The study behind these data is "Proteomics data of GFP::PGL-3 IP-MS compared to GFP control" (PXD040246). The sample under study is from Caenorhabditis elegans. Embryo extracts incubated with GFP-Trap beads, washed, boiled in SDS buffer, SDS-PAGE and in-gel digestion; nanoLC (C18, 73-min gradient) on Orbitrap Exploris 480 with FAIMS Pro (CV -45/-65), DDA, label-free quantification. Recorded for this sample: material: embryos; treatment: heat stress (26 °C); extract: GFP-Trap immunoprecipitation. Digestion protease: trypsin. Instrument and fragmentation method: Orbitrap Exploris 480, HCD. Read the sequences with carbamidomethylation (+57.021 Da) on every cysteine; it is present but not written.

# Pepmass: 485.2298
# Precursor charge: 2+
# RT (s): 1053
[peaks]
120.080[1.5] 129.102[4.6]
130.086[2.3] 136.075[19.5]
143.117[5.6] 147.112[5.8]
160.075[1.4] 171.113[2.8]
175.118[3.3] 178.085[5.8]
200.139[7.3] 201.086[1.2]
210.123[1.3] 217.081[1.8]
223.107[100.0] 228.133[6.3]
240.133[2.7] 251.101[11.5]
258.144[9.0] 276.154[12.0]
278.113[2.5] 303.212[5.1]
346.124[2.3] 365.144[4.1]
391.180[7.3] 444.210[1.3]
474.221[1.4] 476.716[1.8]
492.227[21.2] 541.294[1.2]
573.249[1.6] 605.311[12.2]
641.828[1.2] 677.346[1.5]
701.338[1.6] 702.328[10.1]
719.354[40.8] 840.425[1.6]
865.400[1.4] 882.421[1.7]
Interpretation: SYNITDEK 99%
Modifications: none; Elemental formula: C41H64N10O17; Precursor error: -0.0 ppm; Backbone bonds with an ion: 7 of 7; From protein: PARP-type domain-containing protein (CELE_K07C5.3, Q21275); Protein positions: 217-224; Species: Caenorhabditis elegans; Measured neutral mass: 968.445 Da; Order not shown by the fragments: none
Ions assigned:
147.112 y1+
276.154 y2+
391.180 y3+
492.227 y4+
605.311 y5+
719.354 y6+
882.421 y7+
251.101 b2+
365.144 b3+
129.102 y1-H2O+
130.086 y1-NH3+
258.144 y2-H2O+
474.221 y4-H2O+
701.338 y6-H2O+
702.328 y6-NH3+
223.107 a2+
476.716 parent-NH3++
200.139 internal-NI-CO
217.081 internal-TD
228.133 internal-NI
278.113 internal-YN
346.124 internal-TDE
444.210 internal-NITD
136.075 immonium Y